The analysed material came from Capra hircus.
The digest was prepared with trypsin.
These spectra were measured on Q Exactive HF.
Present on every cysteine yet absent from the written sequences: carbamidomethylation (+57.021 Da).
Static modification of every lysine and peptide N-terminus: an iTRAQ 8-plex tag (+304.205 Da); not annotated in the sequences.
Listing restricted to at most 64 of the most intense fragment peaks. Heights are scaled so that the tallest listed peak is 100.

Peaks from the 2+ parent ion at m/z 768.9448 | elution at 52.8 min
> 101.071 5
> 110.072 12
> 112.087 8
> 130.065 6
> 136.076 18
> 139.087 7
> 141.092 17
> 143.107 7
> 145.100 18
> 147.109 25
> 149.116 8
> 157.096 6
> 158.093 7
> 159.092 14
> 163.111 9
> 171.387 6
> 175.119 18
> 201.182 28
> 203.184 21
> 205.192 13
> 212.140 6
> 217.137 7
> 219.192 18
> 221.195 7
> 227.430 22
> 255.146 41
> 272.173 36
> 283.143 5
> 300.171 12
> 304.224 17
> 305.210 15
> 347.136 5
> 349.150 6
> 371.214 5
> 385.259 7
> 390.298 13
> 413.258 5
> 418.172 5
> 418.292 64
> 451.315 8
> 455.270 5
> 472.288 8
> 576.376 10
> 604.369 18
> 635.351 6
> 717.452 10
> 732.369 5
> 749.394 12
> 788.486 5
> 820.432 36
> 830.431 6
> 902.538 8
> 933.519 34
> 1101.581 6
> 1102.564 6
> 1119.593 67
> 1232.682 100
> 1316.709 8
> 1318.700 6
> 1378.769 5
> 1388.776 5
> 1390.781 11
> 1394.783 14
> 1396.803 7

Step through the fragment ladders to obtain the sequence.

At charge 2+, a precursor m/z of 768.9448 gives a neutral mass of 1535.875 Da.

y series | from C-terminus | start H2O + H+ (19.018):
y1 175.119: +156.101 = R
y2 272.173: +97.054 = P
y3 385.259: +113.086 = L/I
y4 472.288: +87.029 = S
y5 635.351: +163.063 = Y
y6 749.394: +114.043 = N
y7 820.432: +71.038 = A
y8 933.519: +113.087 = L/I
y9 1119.593: +186.074 = W
From the final y ion to the full peptide (MH+): 417.29 = L/I with the terminal +304.21

Stepping through the b ions from the N-terminus, beginning from a proton (1.007):
b1 418.292: +417.285 = L/I with the terminal +304.21
b2 604.369: +186.077 = W
b3 717.452: +113.083 = L/I
b4 788.486: +71.034 = A
b5 902.538: +114.052 = N

The matched peptide reads LWIANYSLPR and has a calculated mass of 1535.877 Da. The masses do not tell L from I, so that choice is not read from the ladders.

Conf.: 99%
Identified fragments:
- R-NH3 immonium, 112.09
- Y immonium, 136.08
- y1-NH3, 158.09
- W immonium, 159.09
- y1, 175.12
- y2-NH3, 255.15
- y2, 272.17
- internal WI, 300.17
- intact tag, 305.21
- internal ANY, 349.15
- y3, 385.26
- a1, 390.30
- b1, 418.29
- y4-NH3, 455.27
- y4, 472.29
- a2, 576.38
- b2, 604.37
- y5, 635.35
- b3, 717.45
- y6-NH3, 732.37
- y6, 749.39
- b4, 788.49
- y7, 820.43
- b5, 902.54
- y8, 933.52
- y9-H2O, 1101.58
- y9-NH3, 1102.56
- y9, 1119.59